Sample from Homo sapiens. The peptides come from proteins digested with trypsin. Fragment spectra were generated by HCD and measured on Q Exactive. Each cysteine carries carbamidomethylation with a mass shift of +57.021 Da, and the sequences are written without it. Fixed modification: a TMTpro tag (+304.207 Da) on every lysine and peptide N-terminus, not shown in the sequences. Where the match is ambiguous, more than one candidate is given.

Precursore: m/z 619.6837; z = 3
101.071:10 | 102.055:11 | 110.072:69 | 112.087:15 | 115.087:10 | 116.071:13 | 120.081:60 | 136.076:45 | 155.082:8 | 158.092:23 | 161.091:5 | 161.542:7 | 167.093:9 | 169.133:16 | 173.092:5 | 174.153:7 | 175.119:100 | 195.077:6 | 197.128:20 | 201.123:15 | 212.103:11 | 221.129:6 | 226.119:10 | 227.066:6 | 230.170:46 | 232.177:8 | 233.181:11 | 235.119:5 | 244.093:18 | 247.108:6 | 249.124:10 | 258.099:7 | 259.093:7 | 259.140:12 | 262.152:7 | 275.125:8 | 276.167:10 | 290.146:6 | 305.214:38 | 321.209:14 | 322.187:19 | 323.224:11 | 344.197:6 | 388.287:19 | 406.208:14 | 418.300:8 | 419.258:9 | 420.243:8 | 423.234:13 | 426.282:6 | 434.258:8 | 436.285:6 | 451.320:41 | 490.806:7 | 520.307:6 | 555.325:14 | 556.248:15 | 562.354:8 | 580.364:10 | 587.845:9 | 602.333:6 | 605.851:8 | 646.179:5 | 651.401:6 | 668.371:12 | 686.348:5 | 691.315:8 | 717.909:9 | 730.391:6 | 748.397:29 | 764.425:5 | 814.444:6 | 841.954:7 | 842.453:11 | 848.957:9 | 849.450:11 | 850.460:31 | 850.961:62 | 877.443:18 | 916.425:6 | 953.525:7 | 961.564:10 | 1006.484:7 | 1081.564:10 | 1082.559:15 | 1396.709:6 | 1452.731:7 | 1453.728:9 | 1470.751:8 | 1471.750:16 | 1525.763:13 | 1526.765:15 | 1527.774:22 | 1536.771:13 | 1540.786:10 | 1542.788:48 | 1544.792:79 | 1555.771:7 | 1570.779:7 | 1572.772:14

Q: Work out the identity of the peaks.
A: 175.119 = y1, 120.081 = F immonium, 305.214 = intact tag, 748.397 = y6, 158.092 = y1-NH3, 877.443 = y7, 112.087 = R-NH3 immonium, 406.208 = y3-NH3, 555.325 = b4 2+, 423.234 = y3, 668.371 = b6 2+, 259.140 = y2-NH3, 842.453 = b9 2+ iso1, 102.055 = E immonium, 276.167 = y2, 419.258 = b1, 717.909 = b7 2+, 841.954 = b9 2+, 1006.484 = y8, 490.806 = b3 2+, 344.197 = int(PVF), 602.333 = y5-NH3, 730.391 = y6-H2O, 426.282 = b2 2+

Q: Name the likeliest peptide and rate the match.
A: NKEEEPVFTR, 99%

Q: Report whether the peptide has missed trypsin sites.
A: Uncut after K2; total 1.